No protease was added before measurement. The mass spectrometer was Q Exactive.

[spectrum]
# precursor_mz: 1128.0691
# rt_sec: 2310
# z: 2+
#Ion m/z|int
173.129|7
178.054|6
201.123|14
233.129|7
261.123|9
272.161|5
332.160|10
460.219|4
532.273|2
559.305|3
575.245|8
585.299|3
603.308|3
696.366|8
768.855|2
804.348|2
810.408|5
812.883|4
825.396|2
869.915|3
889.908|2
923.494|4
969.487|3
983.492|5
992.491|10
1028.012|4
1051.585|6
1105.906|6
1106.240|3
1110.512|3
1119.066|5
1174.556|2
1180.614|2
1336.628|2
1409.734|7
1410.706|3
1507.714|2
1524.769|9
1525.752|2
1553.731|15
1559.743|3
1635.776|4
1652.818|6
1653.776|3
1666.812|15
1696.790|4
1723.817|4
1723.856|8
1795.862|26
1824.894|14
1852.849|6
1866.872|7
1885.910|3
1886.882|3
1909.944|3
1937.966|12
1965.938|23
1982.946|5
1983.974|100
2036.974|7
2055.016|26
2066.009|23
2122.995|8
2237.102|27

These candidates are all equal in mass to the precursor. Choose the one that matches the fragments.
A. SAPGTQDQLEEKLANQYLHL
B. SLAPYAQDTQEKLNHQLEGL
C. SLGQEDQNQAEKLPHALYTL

The peptide is SLAPYAQDTQEKLNHQLEGL (B).

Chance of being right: 0.99
Ion assignments: 173.129 is a2, 201.123 is b2, 233.129 is int PY-CO, 261.123 is int PY, 272.161 is b3, 332.160 is int APY, 460.219 is int PYAQ, 532.273 is b5, 559.305 is y5, 575.245 is int PYAQD, 585.299 is b6-H2O, 603.308 is b6, 696.366 is y6, 810.408 is y7, 923.494 is y8, 969.487 is b17++, 983.492 is y17-H2O++, 992.491 is y17++, 1028.012 is y18++, 1051.585 is y9, 1119.066 is p-H2O++, 1180.614 is y10, 1409.734 is y12, 1507.714 is y13-NH3, 1524.769 is y13, 1635.776 is y14-NH3, 1652.818 is y14, 1723.856 is y15, 1824.894 is b16, 1937.966 is b17, 1965.938 is y17-H2O, 1983.974 is y17, 2036.974 is y18-H2O, 2055.016 is y18